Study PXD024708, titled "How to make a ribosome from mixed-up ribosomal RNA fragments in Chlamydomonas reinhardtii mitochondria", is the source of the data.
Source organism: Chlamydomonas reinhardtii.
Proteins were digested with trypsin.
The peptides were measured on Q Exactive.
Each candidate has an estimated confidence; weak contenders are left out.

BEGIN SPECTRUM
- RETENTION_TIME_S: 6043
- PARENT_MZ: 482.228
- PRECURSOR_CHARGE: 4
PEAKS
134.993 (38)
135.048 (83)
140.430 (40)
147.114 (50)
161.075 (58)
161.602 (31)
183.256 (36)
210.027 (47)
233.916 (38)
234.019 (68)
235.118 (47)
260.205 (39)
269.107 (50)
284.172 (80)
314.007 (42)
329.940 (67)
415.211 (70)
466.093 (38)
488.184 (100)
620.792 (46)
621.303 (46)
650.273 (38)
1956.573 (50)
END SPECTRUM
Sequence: VPGMSDVPHAYDELMHK, probability 0.90
Mods: none | Calculated mass: 1924.8812 Da | Protein match: Uncharacterized protein (CHLRE_12g499800v5, A0A2K3D3A4) | Species: Chlamydomonas reinhardtii | Observed mass: 1924.883 Da
Identified fragments:
488.184: int PGMSD
284.172: y2+
415.211: y3+
147.114: y1+
620.792: y10++